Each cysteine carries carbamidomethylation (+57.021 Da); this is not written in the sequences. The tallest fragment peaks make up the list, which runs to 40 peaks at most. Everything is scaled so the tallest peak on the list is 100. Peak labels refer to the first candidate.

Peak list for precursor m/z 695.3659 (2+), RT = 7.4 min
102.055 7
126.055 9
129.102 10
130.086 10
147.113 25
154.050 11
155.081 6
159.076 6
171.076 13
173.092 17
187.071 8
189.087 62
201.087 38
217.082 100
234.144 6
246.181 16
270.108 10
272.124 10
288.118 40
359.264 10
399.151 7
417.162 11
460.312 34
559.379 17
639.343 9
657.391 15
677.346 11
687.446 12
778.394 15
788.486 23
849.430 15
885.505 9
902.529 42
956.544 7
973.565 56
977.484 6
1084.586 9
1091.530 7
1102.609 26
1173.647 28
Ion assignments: 147.11 (y1), 246.18 (y2), 359.26 (y3), 460.31 (y4), 559.38 (y5), 687.45 (y6), 788.49 (y7), 902.53 (y8), 973.57 (y9), 1102.61 (y10), 1173.65 (y11), 217.08 (b2), 288.12 (b3), 417.16 (b4), 129.10 (y1-H2O), 130.09 (y1-NH3), 885.51 (y8-NH3), 956.54 (y9-NH3), 270.11 (b3-H2O), 399.15 (b4-H2O), 189.09 (a2), 173.09 (internal EA-CO), 201.09 (internal EA), 272.12 (internal AEA), 102.06 (imm(E))
Best candidate: SEAEANTQVTLVK
Est. probability: 0.99
Other candidates: n/a
Molecular formula: C58H100N16O23
Precursor mass error: +1.8 ppm
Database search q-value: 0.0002
Residues the ladder does not order: S1-E2

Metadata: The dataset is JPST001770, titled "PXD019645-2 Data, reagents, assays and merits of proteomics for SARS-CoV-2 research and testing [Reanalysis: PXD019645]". Cleavage enzyme: trypsin. Source instrument: Orbitrap Fusion Lumos.